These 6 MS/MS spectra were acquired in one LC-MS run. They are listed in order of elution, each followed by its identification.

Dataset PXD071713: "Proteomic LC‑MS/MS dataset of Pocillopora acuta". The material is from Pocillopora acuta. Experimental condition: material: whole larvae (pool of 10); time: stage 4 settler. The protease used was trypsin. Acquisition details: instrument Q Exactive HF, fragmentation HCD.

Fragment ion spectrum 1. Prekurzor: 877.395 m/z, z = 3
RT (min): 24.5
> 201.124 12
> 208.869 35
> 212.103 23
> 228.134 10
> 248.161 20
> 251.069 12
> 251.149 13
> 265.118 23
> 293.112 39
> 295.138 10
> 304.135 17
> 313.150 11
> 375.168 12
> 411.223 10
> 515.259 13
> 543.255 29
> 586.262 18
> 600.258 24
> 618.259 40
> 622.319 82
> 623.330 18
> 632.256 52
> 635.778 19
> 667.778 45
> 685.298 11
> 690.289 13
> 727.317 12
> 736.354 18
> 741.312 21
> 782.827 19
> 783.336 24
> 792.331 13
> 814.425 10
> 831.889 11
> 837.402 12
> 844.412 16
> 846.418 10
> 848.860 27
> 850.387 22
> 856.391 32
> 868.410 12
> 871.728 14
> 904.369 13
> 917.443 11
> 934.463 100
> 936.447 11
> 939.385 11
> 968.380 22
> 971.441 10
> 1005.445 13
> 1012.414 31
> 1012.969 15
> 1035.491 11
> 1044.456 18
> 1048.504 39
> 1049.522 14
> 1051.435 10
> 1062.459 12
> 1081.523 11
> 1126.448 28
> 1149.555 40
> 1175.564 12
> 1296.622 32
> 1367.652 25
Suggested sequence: YELHM(+15.99)YDTGHAFTNPTNPNYTK
Confidence in the match: very strong, 99%
Chemical formula: C117H164N30O38S
Peak labels: int NP at 212.103; y2 at 248.161; int LH at 251.149; a2 at 265.118; b2 at 293.112; int TNP-H2O at 295.138; int TNP at 313.150; int PNY at 375.168; y3 at 411.223; a4 at 515.259; b4 at 543.255; y5 at 622.319; b10^2 at 632.256; b11^2 at 667.778; b5 at 690.289; y6 at 736.354; b12^2 at 741.312; b13-H2O^2 at 782.827; b13-H2O^2 13C at 783.336; y15^2 at 831.889; y7 at 837.402; b14^2 at 848.860; prec-NH3^3 at 871.728; y8-NH3 at 917.443; y8 at 934.463; b16-NH3^2 at 939.385; b7 at 968.380; y18^2 at 1044.456; y9 at 1048.504; b9 at 1126.448; y10 at 1149.555; y11 at 1296.622; y12 at 1367.652

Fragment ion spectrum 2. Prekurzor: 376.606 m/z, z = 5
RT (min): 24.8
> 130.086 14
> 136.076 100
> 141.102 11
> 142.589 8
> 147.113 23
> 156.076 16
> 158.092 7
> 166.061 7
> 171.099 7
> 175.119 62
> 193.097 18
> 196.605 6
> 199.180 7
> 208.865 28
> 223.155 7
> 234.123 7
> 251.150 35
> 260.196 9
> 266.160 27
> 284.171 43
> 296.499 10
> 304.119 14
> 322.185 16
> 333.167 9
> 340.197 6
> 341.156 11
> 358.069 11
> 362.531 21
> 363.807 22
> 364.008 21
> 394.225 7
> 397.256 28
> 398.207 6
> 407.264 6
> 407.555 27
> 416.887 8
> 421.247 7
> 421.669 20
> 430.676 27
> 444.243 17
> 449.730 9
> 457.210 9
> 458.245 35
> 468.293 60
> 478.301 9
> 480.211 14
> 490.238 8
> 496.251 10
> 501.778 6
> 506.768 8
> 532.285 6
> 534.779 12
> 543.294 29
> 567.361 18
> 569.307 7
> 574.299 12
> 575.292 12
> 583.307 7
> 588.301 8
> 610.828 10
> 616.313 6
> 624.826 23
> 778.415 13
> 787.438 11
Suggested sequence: M(+15.99)ERPAQLHLGYVALHK
Confidence in the match: very strong, 98%
Chemical formula: C84H135N25O22S | Protein: E1 ubiquitin-activating enzyme (PMEA_00002253, A0AAU9Y332) | Protein positions: 328-343
Peak labels: y1-NH3 at 130.086; Y immonium at 136.076; y2^2 at 142.589; y1 at 147.113; y2-H2O at 266.160; y2 at 284.171; int ALH at 322.185; prec-CH4SO^5 at 363.807; prec-CH4SO^5 13C at 364.008; y7^2 at 394.225; y3 at 397.256; y4 at 468.293; b8^2 at 490.238; y5 at 567.361; b10^2 at 575.292; b7-CH4SO at 778.415; y7 at 787.438

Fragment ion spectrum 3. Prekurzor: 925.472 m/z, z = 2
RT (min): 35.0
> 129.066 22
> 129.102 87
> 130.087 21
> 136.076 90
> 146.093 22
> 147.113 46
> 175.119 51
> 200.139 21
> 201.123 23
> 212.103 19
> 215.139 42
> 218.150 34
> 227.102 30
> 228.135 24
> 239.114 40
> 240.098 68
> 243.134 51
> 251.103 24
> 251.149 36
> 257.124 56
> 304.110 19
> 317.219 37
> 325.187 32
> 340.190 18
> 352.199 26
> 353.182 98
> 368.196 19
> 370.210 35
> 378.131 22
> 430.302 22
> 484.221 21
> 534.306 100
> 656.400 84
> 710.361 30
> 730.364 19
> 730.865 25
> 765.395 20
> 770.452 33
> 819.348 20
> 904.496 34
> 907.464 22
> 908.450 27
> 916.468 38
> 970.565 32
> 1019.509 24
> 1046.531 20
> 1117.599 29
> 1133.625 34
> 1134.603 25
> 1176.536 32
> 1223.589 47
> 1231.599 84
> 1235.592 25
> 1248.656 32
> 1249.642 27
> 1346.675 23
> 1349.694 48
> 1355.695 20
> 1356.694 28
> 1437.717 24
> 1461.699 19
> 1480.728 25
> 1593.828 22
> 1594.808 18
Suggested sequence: QQLMTDYSLNPEIVAK
Confidence in the match: very strong, 99%
Chemical formula: C81H132N20O27S
Peak labels: y1-H2O at 129.102; y1-NH3 at 130.087; Y immonium at 136.076; y1 at 147.113; y2-H2O at 200.139; y2-NH3 at 201.123; int NP at 212.103; int EI-CO at 215.139; y2 at 218.150; int PE at 227.102; int LN at 228.135; b2-H2O at 239.114; b2-NH3 at 240.098; int EI at 243.134; int YS at 251.103; b2 at 257.124; y3 at 317.219; int LNP at 325.187; int PEI at 340.190; b3-H2O at 352.199; b3-NH3 at 353.182; b3 at 370.210; y4 at 430.302; b4-NH3 at 484.221; y6 at 656.400; y7 at 770.452; prec-H2O^2 at 916.468; y9 at 970.565; y10 at 1133.625; b10-H2O at 1176.536; y11 at 1248.656; y12 at 1349.694; y13 at 1480.728; y14 at 1593.828

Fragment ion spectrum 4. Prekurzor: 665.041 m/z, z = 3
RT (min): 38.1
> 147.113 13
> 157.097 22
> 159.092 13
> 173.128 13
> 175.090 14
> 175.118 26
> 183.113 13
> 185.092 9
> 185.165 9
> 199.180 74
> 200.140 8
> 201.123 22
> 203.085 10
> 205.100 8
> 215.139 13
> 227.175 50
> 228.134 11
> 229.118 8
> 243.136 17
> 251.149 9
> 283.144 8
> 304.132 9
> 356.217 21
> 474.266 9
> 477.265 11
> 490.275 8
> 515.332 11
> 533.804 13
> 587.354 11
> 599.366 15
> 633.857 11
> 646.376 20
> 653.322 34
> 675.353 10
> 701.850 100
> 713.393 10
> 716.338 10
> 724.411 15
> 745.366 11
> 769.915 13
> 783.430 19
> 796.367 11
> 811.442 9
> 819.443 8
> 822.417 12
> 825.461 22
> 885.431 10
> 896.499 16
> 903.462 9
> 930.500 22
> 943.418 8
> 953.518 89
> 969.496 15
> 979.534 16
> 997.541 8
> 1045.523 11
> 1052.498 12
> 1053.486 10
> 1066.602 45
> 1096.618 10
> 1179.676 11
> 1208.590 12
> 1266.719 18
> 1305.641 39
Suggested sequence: LLEVNGTSLLGATHLEAVR
Confidence in the match: very strong, 99%
Chemical formula: C87H149N25O28
Peak labels: y1 at 175.118; a2 at 199.180; b2 at 227.175; b3 at 356.217; y4 at 474.266; y9^2 at 477.265; y10^2 at 533.804; y5 at 587.354; y12^2 at 633.857; y6 at 724.411; y15^2 at 769.915; y16^2 at 819.443; y7 at 825.461; y8 at 896.499; y9 at 953.518; y10 at 1066.602; y11 at 1179.676; y12 at 1266.719

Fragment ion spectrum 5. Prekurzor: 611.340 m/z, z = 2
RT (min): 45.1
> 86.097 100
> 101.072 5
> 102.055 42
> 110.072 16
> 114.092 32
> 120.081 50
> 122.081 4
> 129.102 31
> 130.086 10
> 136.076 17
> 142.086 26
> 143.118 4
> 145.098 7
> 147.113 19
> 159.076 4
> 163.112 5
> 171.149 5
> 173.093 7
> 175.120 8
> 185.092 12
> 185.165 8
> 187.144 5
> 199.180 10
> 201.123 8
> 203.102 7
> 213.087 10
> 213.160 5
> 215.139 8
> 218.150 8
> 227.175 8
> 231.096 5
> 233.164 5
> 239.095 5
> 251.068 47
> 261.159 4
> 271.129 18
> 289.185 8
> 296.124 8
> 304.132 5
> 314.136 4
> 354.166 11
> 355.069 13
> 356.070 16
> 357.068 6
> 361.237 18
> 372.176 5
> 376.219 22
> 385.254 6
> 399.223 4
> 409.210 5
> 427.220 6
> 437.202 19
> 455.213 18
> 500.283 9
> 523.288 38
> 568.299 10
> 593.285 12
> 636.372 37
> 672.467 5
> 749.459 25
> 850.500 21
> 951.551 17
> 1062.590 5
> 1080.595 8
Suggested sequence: (+42.01)-VETTLIFSAAK
Confidence in the match: very strong, 99%
Chemical formula: C56H92N12O18
Peak labels: L/I immonium at 86.097; E immonium at 102.055; a1 at 114.092; F immonium at 120.081; y1-H2O at 129.102; y1-NH3 at 130.086; b1 at 142.086; y1 at 147.113; int SA at 159.076; int TT-H2O at 185.092; int TL-CO at 187.144; int LI-CO at 199.180; y2-NH3 at 201.123; int TT at 203.102; int ET-H2O at 213.087; int TL at 215.139; y2 at 218.150; int LI at 227.175; int ET at 231.096; int IF-CO at 233.164; int IF at 261.159; b2 at 271.129; y3 at 289.185; b3-H2O at 354.166; b3 at 372.176; y4 at 376.219; b4-H2O at 455.213; y5 at 523.288; b5-H2O at 568.299; y6 at 636.372; y7 at 749.459; y8 at 850.500; y9 at 951.551; y10-H2O at 1062.590; y10 at 1080.595

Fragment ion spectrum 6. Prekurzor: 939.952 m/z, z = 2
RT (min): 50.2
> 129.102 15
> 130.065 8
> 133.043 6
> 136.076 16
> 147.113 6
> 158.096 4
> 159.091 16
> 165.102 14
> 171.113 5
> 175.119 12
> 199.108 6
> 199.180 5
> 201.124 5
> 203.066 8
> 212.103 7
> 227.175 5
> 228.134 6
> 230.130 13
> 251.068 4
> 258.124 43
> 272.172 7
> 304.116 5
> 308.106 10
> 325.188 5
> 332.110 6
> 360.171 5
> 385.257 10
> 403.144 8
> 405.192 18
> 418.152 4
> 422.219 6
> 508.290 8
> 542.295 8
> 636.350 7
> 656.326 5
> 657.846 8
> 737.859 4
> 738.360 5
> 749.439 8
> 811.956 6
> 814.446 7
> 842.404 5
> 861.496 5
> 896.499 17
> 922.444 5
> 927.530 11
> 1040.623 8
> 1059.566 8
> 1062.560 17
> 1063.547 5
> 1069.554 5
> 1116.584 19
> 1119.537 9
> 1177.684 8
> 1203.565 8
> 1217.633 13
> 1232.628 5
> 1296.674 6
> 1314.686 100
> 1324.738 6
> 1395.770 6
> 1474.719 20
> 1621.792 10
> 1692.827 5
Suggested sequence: WAFC(+57.02)PTGYFLQGLYR
Confidence in the match: very strong, 99%
Chemical formula: C91H123N21O21S
Peak labels: C(cam) immonium at 133.043; Y immonium at 136.076; W immonium at 159.091; int GL at 171.113; y1 at 175.119; int PT at 199.108; a2 at 230.130; b2 at 258.124; int FC(+57.02) at 308.106; b3 at 405.192; y4 at 508.290; y5 at 636.350; y11^2 at 657.846; y12^2 at 737.859; y12^2 13C at 738.360; y6 at 749.439; y7 at 896.499; y8 at 1059.566; y9 at 1116.584; y10 at 1217.633; y11-H2O at 1296.674; y11 at 1314.686; y12 at 1474.719; y13 at 1621.792; y14 at 1692.827